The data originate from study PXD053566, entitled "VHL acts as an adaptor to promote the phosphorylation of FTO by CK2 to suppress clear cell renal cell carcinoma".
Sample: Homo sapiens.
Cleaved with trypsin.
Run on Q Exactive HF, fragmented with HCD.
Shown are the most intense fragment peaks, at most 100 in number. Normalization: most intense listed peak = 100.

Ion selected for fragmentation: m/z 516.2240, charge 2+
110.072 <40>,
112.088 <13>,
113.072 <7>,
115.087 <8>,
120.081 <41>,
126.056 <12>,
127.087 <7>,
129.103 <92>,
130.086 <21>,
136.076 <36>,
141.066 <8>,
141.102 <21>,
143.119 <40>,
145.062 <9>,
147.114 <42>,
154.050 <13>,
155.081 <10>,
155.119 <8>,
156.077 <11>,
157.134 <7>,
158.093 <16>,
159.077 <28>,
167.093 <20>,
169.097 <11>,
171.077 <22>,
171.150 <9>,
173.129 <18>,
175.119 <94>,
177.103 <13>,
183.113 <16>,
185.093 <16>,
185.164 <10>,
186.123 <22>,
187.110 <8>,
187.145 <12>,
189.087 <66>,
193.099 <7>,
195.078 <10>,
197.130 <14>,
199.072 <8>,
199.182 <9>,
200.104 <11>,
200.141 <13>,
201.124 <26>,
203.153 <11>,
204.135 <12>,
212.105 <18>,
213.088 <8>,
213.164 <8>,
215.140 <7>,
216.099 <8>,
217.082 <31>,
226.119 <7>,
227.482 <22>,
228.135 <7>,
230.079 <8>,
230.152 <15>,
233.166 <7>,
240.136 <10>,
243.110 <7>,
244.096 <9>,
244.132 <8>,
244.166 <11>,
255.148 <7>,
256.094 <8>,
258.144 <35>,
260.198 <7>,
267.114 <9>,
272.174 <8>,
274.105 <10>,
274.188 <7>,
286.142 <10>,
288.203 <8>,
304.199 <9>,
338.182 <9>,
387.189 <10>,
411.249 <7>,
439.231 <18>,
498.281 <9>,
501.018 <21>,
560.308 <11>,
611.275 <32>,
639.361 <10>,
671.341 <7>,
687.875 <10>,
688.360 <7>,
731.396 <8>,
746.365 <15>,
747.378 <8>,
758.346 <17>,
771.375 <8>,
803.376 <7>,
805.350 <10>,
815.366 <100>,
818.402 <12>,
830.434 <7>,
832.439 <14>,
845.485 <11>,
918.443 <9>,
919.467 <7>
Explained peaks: 112.088 [immonium R-NH3], 120.081 [immonium F], 136.076 [immonium Y], 158.093 [y1-NH3], 175.119 [y1], 189.087 [a2], 199.072 [b2-H2O], 217.082 [b2], 256.094 [b3-H2O], 274.105 [b3], 338.182 [y2], 439.231 [y3], 611.275 [y4], 758.346 [y5], 815.366 [y6]
Matches:
#1 SEGFD(+57.02)TYR	90%
Modifications: carbamidomethylation on D5; Chemical formula: C44H62N12O17; Monoisotopic mass: 1030.4356 Da; Precursor mass error: -2.1 ppm; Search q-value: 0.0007; Source protein: Proliferating cell nuclear antigen (PCNA, P12004); Position in protein: 54-61; Taxon: Homo sapiens; Residues the ladder does not order: S1-E2